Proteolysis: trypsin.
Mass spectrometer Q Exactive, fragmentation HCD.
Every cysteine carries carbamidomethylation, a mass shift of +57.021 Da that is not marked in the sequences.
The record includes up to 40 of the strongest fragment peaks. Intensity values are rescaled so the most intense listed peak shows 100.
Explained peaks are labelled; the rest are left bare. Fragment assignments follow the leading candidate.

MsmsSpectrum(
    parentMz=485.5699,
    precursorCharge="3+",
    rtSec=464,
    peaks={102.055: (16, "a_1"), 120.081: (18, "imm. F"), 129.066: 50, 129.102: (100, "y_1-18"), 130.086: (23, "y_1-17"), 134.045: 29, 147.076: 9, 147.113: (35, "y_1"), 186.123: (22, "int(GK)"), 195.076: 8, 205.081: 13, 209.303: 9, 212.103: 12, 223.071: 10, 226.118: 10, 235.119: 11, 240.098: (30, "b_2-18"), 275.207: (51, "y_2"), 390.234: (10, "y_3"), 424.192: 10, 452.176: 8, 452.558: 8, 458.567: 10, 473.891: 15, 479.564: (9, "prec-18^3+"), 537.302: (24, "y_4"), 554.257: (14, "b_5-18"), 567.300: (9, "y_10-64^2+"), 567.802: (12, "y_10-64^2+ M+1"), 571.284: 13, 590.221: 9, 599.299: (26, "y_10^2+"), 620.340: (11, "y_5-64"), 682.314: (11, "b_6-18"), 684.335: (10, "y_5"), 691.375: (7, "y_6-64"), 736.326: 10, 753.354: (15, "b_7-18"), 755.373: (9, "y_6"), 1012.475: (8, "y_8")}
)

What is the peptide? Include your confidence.
EQGKEQAM(ox)FDKK
How sure: firm, 99%

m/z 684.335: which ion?
m/z: 684.335 | Ion: y_5 | Description: the last 5 residues (MFDKK), charge 1+

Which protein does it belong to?
Synemin (SYNM, O15061), residues 1518 to 1529.